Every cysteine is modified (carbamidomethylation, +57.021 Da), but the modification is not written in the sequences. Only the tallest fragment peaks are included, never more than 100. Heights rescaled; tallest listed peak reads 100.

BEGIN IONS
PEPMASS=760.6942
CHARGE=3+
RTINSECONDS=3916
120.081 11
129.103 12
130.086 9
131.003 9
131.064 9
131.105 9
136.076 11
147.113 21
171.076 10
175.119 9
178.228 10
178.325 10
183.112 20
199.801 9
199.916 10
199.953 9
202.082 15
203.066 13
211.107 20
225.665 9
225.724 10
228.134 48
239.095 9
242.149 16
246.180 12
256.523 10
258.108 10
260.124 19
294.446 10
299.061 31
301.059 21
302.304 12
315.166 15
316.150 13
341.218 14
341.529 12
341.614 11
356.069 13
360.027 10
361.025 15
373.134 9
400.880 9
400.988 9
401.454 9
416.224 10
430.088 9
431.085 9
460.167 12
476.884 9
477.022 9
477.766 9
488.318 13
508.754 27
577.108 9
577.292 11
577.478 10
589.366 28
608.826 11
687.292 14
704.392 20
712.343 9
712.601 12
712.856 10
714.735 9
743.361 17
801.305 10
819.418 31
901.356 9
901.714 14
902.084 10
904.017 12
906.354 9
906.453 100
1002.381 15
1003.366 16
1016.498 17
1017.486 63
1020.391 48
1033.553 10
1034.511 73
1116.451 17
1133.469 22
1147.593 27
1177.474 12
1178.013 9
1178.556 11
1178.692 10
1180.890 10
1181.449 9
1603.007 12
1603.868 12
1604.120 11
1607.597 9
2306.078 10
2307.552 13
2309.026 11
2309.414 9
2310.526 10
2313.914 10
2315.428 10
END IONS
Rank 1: LNSDEQMSDLIQSDDTK(gg)VK 0.99
Modified residues: a diglycine remnant of ubiquitin on K17
Matched intensity: 50%
Bonds covered: 13 of 18
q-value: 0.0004
From protein: Uncharacterized protein (A0A0F7SKL4)
Residues: 80-98
Measured neutral mass: 2279.061 Da
Residues whose order the peaks leave open: L1-N2, D4-Q6, M7-D9
Marked peaks:
129.103 y_1-H2O
130.086 y_1-NH3
147.113 y_1
202.082 int. NS
203.066 int. SD
211.107 b_2-NH3
228.134 b_2
242.149 int. IQ
246.180 y_2
258.108 int. EQ
315.166 b_3
316.150 int. SDL
373.134 int. DEQ
460.167 int. SDEQ
488.318 y_3
508.754 y_8-H2O++
589.366 y_4
687.292 b_6
704.392 y_5
801.305 b_7-NH3
819.418 y_6
906.453 y_7
1002.381 b_9-H2O
1003.366 b_9-NH3
1016.498 y_8-H2O
1017.486 y_8-NH3
1020.391 b_9
1034.511 y_8
1116.451 b_10-NH3
1133.469 b_10
1147.593 y_9

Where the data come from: The analysed material came from Phaffia rhodozyma. Recorded for this sample: strain: CBS 6938; material: cells; time: 12 h culture; extract: K-ε-GG ubiquitin remnant peptide enrichment. Proteins were cut into peptides with trypsin. MS instrument: Q Exactive HF-X | fragmentation: HCD.